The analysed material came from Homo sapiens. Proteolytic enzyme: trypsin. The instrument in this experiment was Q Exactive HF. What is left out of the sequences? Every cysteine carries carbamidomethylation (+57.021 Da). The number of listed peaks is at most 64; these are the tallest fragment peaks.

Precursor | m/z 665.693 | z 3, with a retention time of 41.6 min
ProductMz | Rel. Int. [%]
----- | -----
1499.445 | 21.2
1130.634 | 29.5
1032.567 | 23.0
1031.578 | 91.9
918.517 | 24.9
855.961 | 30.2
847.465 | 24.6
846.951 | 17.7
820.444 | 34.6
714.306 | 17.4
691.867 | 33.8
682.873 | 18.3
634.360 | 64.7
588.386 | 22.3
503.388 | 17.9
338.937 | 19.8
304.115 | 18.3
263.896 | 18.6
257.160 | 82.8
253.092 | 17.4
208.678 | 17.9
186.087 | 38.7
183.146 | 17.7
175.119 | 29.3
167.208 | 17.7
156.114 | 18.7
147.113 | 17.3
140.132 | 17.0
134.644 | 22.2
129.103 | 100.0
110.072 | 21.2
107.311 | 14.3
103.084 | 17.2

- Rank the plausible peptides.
  AGGVASGLN(deam)HVLTNDLTAKR
Reliability: 98%
Next best: none in contention

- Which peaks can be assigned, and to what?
  110.072 -> imm(H); 175.119 -> y1; 186.087 -> b3; 253.092 -> int(N(deam)H); 588.386 -> y5; 634.360 -> y11 2+; 682.873 -> y12-H2O 2+; 691.867 -> y12 2+; 820.444 -> y15 2+; 846.951 -> y16-H2O 2+; 855.961 -> y16 2+; 918.517 -> y8; 1031.578 -> y9; 1130.634 -> y10

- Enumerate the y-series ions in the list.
  y1, y5, y8, y9, y10, y11, y12, y15 and y16.

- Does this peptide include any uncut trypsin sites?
  The enzyme failed to cut after K19, giving a count of 1.